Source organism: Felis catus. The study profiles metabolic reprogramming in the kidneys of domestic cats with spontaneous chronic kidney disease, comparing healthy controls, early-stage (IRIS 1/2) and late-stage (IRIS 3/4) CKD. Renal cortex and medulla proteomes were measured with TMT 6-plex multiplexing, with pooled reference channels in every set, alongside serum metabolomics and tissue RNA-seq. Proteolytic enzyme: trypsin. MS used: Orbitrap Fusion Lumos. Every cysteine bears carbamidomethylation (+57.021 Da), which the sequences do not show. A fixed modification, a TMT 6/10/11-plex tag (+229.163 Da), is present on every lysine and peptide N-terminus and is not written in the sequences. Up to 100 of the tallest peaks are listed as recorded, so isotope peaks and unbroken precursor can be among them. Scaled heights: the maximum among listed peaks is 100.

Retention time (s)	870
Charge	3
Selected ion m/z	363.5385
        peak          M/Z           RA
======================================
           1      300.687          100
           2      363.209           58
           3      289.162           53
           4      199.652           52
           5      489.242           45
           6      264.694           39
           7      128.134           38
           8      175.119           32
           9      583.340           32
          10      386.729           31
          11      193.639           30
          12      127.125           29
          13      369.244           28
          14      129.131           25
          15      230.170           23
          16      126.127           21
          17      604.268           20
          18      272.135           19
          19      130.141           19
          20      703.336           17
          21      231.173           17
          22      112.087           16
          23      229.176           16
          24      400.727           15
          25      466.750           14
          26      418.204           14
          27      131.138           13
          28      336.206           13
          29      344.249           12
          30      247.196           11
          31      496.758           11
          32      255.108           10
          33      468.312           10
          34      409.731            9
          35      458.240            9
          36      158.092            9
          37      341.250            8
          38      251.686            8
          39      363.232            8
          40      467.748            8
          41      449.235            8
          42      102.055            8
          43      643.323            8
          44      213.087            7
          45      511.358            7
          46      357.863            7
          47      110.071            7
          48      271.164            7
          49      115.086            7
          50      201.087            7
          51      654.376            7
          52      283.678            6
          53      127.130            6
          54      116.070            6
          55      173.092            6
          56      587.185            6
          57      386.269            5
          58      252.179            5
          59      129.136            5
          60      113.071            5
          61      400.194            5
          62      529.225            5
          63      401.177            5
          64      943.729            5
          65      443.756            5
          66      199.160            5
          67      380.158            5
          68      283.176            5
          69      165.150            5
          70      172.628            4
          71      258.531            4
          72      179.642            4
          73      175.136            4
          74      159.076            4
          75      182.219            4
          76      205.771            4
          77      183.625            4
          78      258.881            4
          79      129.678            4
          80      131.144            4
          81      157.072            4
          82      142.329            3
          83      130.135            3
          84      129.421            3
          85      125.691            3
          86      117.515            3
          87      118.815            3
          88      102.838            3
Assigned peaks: y1 +R at 175.119 | y2 +N at 289.162 | y3 +E at 418.204 | y4 +A at 489.242 | y5 +D at 604.268 | y6 +V at 703.336 | b1 +R at 386.269 | b1 2+ at 193.639 | b3 2+ +VD at 300.687 | b4 2+ +A at 336.206 | b5 2+ +E at 400.727 | y1-NH3 at 158.092 | y2-NH3 at 272.135 | y3-H2O at 400.194 | y3-NH3 at 401.177 | b2-NH3 at 468.312 | b3-NH3 at 583.340 | b4-NH3 at 654.376 | b6-NH3 2+ at 449.235 | p-NH3 3+ at 357.863 | internal-AE-CO at 173.092 | internal-AE at 201.087 | Imm-E at 102.055 | Imm-R-NH3 at 112.087 | intact tag at 230.170 | tag reporter at 126.127 | tag reporter at 127.125 | tag reporter at 127.130 | tag reporter at 128.134 | tag reporter at 129.131 | tag reporter at 129.136 | tag reporter at 130.135 | tag reporter at 130.141 | tag reporter at 131.138 | tag reporter at 131.144
Best match: RVDAENR, probability 0.99
PTMs: only the fixed ones; Monoisotopic mass: 1087.5937 Da; Matched intensity: 56%; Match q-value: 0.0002; Protein match: Lamin A/C (LMNA, A0ABI7X951); Position in protein: 190-196; Order taken from the database: none